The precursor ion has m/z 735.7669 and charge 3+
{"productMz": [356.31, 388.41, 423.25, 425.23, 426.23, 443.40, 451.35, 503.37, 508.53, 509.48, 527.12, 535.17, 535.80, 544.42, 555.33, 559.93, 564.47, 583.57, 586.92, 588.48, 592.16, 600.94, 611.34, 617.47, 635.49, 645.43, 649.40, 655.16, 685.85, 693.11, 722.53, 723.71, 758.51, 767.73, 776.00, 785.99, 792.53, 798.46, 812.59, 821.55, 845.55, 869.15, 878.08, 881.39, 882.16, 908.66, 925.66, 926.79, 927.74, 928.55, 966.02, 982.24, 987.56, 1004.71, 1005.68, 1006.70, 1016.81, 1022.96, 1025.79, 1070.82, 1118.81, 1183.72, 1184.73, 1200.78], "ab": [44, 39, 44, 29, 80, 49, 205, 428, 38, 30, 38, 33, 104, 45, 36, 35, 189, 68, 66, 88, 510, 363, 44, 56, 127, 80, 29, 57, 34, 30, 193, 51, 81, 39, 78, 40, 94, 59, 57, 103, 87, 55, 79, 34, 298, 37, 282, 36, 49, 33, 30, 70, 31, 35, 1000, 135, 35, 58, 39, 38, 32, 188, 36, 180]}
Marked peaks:
| m/z | ion |
|---|---|
| 451.35 | y(1) |
| 564.47 | y(2) |
| 635.49 | y(3) |
| 722.53 | y(4) |
| 908.66 | y(5) |
| 1005.68 | y(6) |
| 503.37 | y(6)^2 |
| 1118.81 | y(7) |
| 559.93 | y(7)^2 |
| 882.16 | y(10)^2 |
| 588.48 | y(10)^3 |
| 925.66 | y(11)^2 |
| 982.24 | y(12)^2 |
| 356.31 | b(3) |
| 443.40 | b(4) |
| 544.42 | b(7)^2 |
| 1200.78 | b(8) |
| 600.94 | b(8)^2 |
| 785.99 | b(11)^2 |
| 821.55 | b(12)^2 |
| 878.08 | b(13)^2 |
| 425.23 | b(4)-H2O |
| 426.23 | b(4)-NH3 |
| 1183.72 | b(8)-NH3 |
| 592.16 | b(8)-H2O^2 |
| 723.71 | y(4) 13C |
| 1006.70 | y(6) 13C |
| 1184.73 | b(8)-NH3 13C |
Proposed sequence: QNISPDK[TMTpro]IPWSALK[TMTpro] (99%)
Modifications: a TMTpro tag on K7 and a TMTpro tag on K14; Formula: C89[13C]14H167N21[15N]4O27; Mass error: -1.2 ppm; Cleavages seen: 10 of 13; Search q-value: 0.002; Protein match: Cytoplasmic dynein 1 heavy chain 1 (DYNC1H1, Q14204); Organism: Homo sapiens

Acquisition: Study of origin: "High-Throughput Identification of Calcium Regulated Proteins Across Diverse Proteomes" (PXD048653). Sample from Homo sapiens. Sample conditions: strain: HEK293T; material: cell lysate, soluble fraction after heating; treatment: thermal gradient 42-62 °C (PISA); fraction: 2. Protein digestion was performed with trypsin. Instrument used: Orbitrap Eclipse. Fragmentation used: CID. MS2 resolution: low (0.5 m/z tolerance).